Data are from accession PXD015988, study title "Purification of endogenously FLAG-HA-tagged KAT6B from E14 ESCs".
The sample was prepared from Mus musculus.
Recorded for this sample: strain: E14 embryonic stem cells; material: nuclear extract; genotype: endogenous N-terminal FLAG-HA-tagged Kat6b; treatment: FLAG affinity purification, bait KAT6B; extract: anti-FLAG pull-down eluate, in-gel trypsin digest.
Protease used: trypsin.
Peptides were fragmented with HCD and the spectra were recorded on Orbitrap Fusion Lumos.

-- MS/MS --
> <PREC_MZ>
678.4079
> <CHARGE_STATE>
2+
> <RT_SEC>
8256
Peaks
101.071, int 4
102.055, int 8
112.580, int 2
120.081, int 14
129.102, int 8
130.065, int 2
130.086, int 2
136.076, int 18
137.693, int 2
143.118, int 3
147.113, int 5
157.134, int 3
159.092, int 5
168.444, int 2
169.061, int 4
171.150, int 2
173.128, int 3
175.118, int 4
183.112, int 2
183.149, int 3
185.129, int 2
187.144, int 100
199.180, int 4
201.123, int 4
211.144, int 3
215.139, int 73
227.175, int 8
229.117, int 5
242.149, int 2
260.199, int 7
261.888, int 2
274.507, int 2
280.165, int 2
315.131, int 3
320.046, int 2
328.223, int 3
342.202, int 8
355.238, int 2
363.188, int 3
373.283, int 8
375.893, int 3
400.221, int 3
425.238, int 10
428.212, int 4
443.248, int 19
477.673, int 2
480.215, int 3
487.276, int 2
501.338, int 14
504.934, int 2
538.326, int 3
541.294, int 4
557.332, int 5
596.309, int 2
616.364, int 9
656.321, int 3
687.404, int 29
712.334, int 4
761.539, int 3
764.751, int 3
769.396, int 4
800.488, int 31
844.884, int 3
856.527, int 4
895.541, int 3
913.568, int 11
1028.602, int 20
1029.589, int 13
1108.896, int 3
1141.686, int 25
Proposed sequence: TLLDILADGAILK (very strong)
PTMs: none
Elemental formula: C62H110N14O19
Theoretical neutral mass: 1354.8072 Da
Precursor error: -4.4 ppm
Matched intensity: 71%
Bonds covered: 10 of 12
Source protein: Exonuclease 3'-5' domain-containing protein 2 (Exd2, Q8VEG4)
Location: 180-192
Measured neutral mass: 1354.801 Da
Order taken from the database: T1-L2, G9-A10
Peak labels: 147.113 is y1 | 260.199 is y2 | 373.283 is y3 | 501.338 is y5 | 616.364 is y6 | 687.404 is y7 | 800.488 is y8 | 913.568 is y9 | 1028.602 is y10 | 1141.686 is y11 | 215.139 is b2 | 328.223 is b3 | 443.248 is b4 | 129.102 is y1-H2O | 130.086 is y1-NH3 | 425.238 is b4-H2O | 538.326 is b5-H2O | 187.144 is a2 | 157.134 is LA-CO internal | 185.129 is LA internal | 199.180 is LL-CO internal | 201.123 is LD-CO internal | 227.175 is LL internal | 229.117 is LD internal | 242.149 is GAI internal | 315.131 is ADGA internal | 342.202 is LLD internal